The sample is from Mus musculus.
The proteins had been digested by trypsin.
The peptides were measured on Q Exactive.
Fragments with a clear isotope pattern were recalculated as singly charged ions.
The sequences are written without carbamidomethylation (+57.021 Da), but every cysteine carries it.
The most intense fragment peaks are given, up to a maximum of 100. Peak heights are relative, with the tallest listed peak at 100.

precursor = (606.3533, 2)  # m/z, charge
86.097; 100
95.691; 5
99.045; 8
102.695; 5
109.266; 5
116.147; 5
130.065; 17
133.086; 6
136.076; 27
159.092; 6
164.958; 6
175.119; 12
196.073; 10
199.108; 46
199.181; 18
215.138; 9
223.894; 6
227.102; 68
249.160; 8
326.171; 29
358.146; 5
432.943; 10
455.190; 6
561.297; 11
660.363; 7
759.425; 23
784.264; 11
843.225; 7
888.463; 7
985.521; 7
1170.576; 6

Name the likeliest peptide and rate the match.
LIPEVVLSGER
Est. probability: 99%
Could also be: n/a

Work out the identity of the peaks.
86.097 is L/I immonium; 759.425 is y7; 199.181 is a2; 175.119 is y1; 561.297 is y5; 660.363 is y6; 985.521 is y9; 888.463 is y8

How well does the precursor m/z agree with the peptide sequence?
The deviation from the calculated m/z of 606.3533 is -0.1 ppm.

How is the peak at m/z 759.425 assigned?
It is y7 at m/z 759.425: the last 7 residues (VVLSGER), charge 1+.